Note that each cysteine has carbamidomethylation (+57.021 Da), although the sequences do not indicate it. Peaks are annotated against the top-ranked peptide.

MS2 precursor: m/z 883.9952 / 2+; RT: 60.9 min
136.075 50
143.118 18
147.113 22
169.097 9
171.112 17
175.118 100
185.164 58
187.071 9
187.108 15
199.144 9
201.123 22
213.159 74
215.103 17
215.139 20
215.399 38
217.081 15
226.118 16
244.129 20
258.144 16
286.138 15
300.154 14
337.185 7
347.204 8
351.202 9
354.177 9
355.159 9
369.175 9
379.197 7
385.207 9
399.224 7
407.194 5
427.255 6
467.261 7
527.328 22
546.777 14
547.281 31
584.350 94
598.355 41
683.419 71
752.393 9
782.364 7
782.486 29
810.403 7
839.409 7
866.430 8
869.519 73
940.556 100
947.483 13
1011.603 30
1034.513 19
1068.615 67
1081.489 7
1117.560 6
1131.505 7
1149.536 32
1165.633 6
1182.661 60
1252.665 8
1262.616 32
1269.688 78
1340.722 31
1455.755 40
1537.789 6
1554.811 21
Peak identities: 175.118 = y1 +R, 527.328 = y5, 584.350 = y6 +G, 683.419 = y7 +V, 782.486 = y8 +V, 869.519 = y9 +S, 940.556 = y10 +A, 1068.615 = y12 +GA, 1182.661 = y13 +N, 1269.688 = y14 +S, 1340.722 = y15 +A, 1455.755 = y16 +D, 1554.811 = y17 +V, 213.159 = b2 +IV, 427.255 = b4 +VD, 1252.665 = y14-NH3, 1537.789 = y17-NH3, 810.403 = b9-NH3, 185.164 = a2, 169.097 = int(PA), 187.071 = int(DA), 187.108 = int(SV), 199.144 = int(VV), 215.103 = int(VD), 226.118 = int(GPA), 258.144 = int(ASV), 286.138 = int(VDA), 385.207 = int(VVDA)
Candidates, best first:
1. IVVDASNGAASVVGPAALR (confident)
Molecular formula: C76H131N23O25 | Calculated mass: 1765.9686 Da | Precursor mass error: +4.1 ppm | Cleavages seen: 13 of 18 | Measured neutral mass: 1765.976 Da | Residues whose order the peaks leave open: I1-V2, G8-A9, P15-L18

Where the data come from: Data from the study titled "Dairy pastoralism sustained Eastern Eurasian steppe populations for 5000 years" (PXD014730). Recorded for this sample: organism: Homo sapiens (ancient); material: dental calculus; extract: demineralized, SP3 protein extraction. The peptides come from proteins digested with trypsin. These spectra were measured on Q Exactive.